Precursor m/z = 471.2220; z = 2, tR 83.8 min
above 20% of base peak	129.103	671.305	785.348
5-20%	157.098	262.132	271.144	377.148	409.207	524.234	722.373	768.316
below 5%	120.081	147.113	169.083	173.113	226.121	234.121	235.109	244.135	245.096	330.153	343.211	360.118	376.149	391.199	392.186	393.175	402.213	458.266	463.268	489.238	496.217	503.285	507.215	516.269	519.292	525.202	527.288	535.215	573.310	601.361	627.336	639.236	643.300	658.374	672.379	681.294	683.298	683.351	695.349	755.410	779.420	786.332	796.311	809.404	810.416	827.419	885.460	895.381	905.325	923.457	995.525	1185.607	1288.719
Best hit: GVNFDFDK
Match probability: 95%
PTMs: none; Monoisotopic mass: 940.4290 Da; Bonds covered: 5 of 7; Observed mass: 940.429 Da; Residues the ladder does not order: G1-V2, F6-D7
Interpreted peaks: [(120.081, "imm(F)"), (129.103, "a2"), (147.113, "y1"), (157.098, "b2"), (271.144, "b3"), (377.148, "int(NFD)"), (391.199, "y3-H2O"), (392.186, "y3-NH3"), (393.175, "y6²⁺"), (409.207, "y3"), (507.215, "y4-NH3"), (524.234, "y4"), (525.202, "int(FDFD)"), (671.305, "y5"), (768.316, "y6-NH3"), (785.348, "y6")]

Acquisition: The protein sample was treated with trypsin for digestion. Note that the instrument was TripleTOF 5600.